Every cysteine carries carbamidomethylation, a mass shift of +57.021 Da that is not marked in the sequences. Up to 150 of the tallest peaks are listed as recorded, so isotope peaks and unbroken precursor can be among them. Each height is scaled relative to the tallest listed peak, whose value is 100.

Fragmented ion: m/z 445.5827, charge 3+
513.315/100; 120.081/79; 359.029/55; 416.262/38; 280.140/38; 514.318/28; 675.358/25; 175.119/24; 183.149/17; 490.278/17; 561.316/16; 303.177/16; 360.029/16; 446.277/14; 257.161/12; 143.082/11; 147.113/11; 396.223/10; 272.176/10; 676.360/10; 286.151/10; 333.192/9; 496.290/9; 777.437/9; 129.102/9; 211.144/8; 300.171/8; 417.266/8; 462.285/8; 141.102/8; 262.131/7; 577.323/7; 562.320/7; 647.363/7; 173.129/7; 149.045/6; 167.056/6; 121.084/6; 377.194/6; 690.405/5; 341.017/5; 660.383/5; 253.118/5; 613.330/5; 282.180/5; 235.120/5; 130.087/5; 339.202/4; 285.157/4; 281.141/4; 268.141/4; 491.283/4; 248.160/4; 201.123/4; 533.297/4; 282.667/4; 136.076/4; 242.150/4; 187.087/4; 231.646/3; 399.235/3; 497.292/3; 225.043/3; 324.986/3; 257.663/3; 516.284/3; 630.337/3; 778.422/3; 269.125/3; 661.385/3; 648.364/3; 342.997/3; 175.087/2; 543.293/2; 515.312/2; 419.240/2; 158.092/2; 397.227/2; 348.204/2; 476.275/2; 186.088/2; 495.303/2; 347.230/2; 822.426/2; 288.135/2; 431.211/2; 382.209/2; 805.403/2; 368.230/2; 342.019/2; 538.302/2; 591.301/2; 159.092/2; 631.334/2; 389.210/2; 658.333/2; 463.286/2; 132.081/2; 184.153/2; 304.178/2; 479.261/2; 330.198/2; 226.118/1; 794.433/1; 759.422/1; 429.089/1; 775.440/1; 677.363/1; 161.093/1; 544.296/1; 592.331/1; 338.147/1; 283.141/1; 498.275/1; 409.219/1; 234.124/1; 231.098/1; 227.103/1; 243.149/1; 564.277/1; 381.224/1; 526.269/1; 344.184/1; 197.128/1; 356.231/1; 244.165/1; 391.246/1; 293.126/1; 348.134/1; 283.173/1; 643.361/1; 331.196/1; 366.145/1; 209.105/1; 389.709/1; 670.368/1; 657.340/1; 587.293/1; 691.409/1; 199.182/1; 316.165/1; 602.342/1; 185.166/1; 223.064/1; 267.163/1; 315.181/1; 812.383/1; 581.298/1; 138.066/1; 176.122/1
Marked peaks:
  175.119 y1
  303.177 y2
  416.262 y3
  513.315 y4
  257.161 y4++
  660.383 y5
  143.082 b2
  280.140 b3
  377.194 b4
  490.278 b5
  561.316 b6
  675.358 b7
  822.426 b8
  158.092 y1-NH3
  286.151 y2-NH3
  399.235 y3-NH3
  495.303 y4-H2O
  496.290 y4-NH3
  643.361 y5-NH3
  262.131 b3-H2O
  658.333 b7-NH3
  805.403 b8-NH3
  462.285 a5
  647.363 a7
  794.433 a8
  183.149 int PI-CO
  186.088 int AN
  209.105 int AH
  211.144 int PI
  235.120 int HP
  242.150 int LQ
  282.180 int PIA
  339.202 int PLQ
  348.204 int HPI
  396.223 int PIAN
  419.240 int AHPI
  543.293 int PIANF
  120.081 imm. F
  121.084 imm. F iso1
  176.122 y1 iso1
  184.153 int PI-CO iso1
  257.663 y4++ iso1
  281.141 b3 iso1
  304.178 y2 iso1
  397.227 int PIAN iso1
  417.266 y3 iso1
  463.286 a5 iso1
  491.283 b5 iso1
  497.292 y4-NH3 iso1
  514.318 y4 iso1
  544.296 int PIANF iso1
  562.320 b6 iso1
  648.364 a7 iso1
  661.385 y5 iso1
  676.360 b7 iso1
  677.363 b7 iso2
Suggested sequence: AAHPIANFPLQR, 0.99
Molecular formula: C61H95N19O15; Precursor error: +0.6 ppm; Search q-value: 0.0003; From protein: Nucleolar protein 9 (NOP9, Q86U38); Location: 360-371; Protein's organism: Homo sapiens; Neutral mass: 1333.726 Da; Specificity: one end was not made by the enzyme

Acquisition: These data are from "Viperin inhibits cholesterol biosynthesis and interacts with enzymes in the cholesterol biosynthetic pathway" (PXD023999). Origin (species): Homo sapiens. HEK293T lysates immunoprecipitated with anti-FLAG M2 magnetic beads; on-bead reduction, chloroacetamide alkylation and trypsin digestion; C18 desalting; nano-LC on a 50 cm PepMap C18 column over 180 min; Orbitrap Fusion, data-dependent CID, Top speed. Conditions of this sample: strain: HEK293T; material: cells; genotype: 3x-FLAG-viperin overexpression; treatment: anti-FLAG pull-down; extract: anti-FLAG immunoprecipitation. Digest: trypsin. Run on Orbitrap Fusion, fragmented with HCD.